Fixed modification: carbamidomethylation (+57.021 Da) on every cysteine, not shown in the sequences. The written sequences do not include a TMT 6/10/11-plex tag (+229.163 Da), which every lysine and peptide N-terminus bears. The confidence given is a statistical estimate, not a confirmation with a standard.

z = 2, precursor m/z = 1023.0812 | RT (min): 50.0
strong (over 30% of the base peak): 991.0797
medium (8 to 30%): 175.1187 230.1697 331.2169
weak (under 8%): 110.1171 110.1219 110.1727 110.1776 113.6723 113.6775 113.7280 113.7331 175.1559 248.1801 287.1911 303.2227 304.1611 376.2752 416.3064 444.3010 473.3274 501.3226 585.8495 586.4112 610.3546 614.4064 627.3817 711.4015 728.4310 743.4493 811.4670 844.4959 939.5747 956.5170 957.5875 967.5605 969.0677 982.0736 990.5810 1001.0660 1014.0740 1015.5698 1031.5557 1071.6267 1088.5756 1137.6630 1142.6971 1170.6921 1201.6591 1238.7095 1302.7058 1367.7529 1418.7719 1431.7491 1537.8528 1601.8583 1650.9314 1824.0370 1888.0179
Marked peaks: 175.1187 y_1 +R; 304.1611 y_2 +E; 627.3817 y_5 +PLI; 728.4310 y_6 +T; 1031.5557 y_9 +GVM[+15.9949]; 1088.5756 y_10 +G; 1201.6591 y_11 +L; 1302.7058 y_12 +T; 1431.7491 y_13 +E; 1601.8583 y_15 +GI; 331.2169 b_1 +T; 444.3010 b_2 +L; 501.3226 b_3 +G; 614.4064 b_4 +I; 743.4493 b_5 +E; 844.4959 b_6 +T; 957.5875 b_7 +L; 1071.6267 b_9 +GG; 1170.6921 b_10 +V; 1418.7719 b_12 +M[+15.9949]T; 610.3546 y_5-NH3; 711.4015 y_6-NH3; 811.4670 y_7-CH4SO; 956.5170 y_8-H2O; 967.5605 y_9-CH4SO; 1137.6630 y_11-CH4SO; 1238.7095 y_12-CH4SO; 1367.7529 y_13-CH4SO; 1537.8528 y_15-CH4SO; 1650.9314 y_16-CH4SO; 939.5747 b_7-H2O; 303.2227 a_1; 416.3064 a_2; 473.3274 a_3; 586.4112 a_4; 1142.6971 a_10; 991.0797 parent-CH4SO^2; 1014.0740 parent-H2O^2; 230.1697 tag ion
Sequence: TLGIETLGGVM[+15.9949]TPLIER
Conf.: very strong
Modifications: oxidation on M11 | Calculated mass: 2044.1441 Da | Precursor error: +1.8 ppm | Bond coverage: 14 of 16 | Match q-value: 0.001

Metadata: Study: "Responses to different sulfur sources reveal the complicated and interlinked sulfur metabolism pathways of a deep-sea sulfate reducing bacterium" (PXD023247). Sample: Oceanidesulfovibrio marinus. Conditions of this sample: run type: fraction series; strain: CS1; material: cells. enzyme=trypsin. Instrument: Q Exactive Plus (fragmentation by HCD).